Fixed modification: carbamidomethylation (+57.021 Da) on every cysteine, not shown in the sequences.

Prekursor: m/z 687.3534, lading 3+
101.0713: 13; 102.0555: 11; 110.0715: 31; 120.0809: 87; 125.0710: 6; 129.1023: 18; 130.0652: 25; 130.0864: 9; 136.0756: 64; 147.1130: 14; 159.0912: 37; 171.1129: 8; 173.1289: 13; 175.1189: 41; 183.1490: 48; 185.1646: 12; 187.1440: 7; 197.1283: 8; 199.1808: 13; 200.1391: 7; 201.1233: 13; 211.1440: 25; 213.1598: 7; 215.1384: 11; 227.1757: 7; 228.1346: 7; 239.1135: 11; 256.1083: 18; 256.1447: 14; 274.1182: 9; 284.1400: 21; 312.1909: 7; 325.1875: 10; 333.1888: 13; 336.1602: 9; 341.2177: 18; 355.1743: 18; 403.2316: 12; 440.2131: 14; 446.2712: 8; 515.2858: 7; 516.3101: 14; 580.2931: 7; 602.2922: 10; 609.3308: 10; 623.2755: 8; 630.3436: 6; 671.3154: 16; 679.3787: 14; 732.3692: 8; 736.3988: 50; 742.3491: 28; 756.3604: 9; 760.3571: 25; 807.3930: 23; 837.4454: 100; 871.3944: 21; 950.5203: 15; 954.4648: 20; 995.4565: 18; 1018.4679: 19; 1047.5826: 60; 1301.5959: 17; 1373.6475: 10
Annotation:
immonium E	102.0555
immonium Y	136.0756
immonium W	159.0912
y1	175.1189
b2-H2O	256.1083
b2	274.1182
int. PIT	312.1909
int. PLN	325.1875
b3-H2O	355.1743
y3	403.2316
int. PLND	440.2131
y9-H2O 2+	515.2858
y4	516.3101
y5	679.3787
y6	736.3988
y7	837.4454
b10-H2O	995.4565
y9	1047.5826
Candidate sequences: {"WSVPLNDGGSPITGYIVER": "high"}
Mods: none
Molecular formula: C93H142N24O29
Theoretical neutral mass: 2059.0375 Da
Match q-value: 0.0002
Protein: Titin isoform X1 (ttn.1, A0AC58GHJ4)
Measured neutral mass: 2059.038 Da
Stretches of unproven order: W1-S2, V3-S10, P11-I12, V17-E18

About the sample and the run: Species: Danio rerio. Protease used: trypsin. Acquisition was done on Q Exactive. Fragment m/z values are singly charged equivalents where a charge could be assigned, and as recorded otherwise.